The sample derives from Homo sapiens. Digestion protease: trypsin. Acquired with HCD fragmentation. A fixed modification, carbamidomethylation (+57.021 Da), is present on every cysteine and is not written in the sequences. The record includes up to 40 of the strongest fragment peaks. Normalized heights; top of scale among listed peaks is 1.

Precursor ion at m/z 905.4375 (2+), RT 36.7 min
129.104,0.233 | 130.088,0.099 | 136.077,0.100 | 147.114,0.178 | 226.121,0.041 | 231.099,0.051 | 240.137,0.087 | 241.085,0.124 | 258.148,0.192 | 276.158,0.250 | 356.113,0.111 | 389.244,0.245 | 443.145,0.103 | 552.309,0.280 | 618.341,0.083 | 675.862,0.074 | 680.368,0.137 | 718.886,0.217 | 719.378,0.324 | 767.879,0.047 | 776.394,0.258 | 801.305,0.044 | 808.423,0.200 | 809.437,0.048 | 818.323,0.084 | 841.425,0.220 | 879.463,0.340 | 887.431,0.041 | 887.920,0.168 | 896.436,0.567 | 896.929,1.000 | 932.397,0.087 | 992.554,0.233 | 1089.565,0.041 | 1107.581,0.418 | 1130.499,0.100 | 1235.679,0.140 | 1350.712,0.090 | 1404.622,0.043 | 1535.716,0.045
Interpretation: EEDSNKDLAQQYLEK - 99%
Mods: none
Formula: C76H120N20O31
Theoretical neutral mass: 1808.8428 Da
Precursor mass error: +9.7 ppm
Intensity explained: 83%
Species: Homo sapiens
Observed mass: 1808.860 Da
Fragment assignments:
129.10 y1-H2O
130.09 y1-NH3
136.08 imm(Y)
147.11 y1
231.10 a2
241.09 b2-H2O
258.15 y2-H2O
276.16 y2
356.11 b3-H2O
389.24 y3
443.15 b4-H2O
552.31 y4
618.34 y10^2
680.37 y5
718.89 y12^2
767.88 y13-NH3^2
776.39 y13^2
801.31 b7-NH3
808.42 y6
818.32 b7
879.46 y7
896.44 precursor-H2O^2
896.93 precursor-NH3^2
992.55 y8
1089.57 y9-H2O
1107.58 y9
1130.50 b10
1235.68 y10
1404.62 b12-NH3